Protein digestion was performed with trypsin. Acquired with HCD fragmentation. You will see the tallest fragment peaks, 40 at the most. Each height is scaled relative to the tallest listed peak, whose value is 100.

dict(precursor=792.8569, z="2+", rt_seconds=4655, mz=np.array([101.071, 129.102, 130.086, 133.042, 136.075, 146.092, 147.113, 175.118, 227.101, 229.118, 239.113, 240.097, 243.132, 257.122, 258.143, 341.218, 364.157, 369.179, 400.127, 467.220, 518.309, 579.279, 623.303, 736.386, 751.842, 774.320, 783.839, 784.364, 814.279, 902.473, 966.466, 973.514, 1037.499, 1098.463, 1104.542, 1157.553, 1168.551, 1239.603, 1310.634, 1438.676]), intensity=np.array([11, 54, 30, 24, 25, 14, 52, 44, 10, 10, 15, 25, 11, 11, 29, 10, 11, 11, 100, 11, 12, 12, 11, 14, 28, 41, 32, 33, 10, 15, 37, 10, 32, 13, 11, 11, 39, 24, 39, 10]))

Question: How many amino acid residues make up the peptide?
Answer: It has 13 residues.

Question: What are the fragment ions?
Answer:
147.113: y1
623.303: y5
736.386: y6
966.466: y8
1037.499: y9
1168.551: y10
257.122: b2
129.102: y1-H2O
130.086: y1-NH3
902.473: y8-CH4SO
973.514: y9-CH4SO
239.113: b2-H2O
240.097: b2-NH3
400.127: b3-NH3
101.071: a1
783.839: precursor-H2O²⁺
243.132: int EL
133.042: imm. C(cam)

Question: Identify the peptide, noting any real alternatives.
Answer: QQC(+57.02)MATELEM(+15.99)TVK
Estimated confidence: 0.99
Other candidates: none

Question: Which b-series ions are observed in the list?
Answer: b2.

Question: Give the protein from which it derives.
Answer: Polyamine-modulated factor 1-binding protein 1 (PMFBP1, Q8TBY8), residues 434 to 446.

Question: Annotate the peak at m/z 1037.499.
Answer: The peak at m/z 1037.499 belongs to y9, i.e. the last 9 residues (ATELEMTVK), charge 1+.